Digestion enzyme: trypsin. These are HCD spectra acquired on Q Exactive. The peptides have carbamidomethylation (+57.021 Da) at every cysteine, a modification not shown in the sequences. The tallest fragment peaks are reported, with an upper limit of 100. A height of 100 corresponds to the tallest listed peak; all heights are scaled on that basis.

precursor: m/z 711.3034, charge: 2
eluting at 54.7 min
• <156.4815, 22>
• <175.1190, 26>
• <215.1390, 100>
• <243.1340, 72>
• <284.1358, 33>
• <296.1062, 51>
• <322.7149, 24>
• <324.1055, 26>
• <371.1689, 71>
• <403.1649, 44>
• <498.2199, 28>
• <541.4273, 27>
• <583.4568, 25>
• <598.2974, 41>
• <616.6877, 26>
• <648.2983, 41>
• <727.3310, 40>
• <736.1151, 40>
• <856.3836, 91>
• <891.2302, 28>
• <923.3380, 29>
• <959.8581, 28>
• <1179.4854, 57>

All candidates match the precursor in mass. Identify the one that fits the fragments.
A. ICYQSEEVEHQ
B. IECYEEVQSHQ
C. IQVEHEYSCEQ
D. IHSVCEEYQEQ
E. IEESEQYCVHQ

Best fit: B

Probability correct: 99%
Annotation:
mz,ion
284.1358,y2
371.1689,y3
598.2974,y5
727.3310,y6
856.3836,y7
1179.4854,y9
243.1340,b2
403.1649,b3
215.1390,a2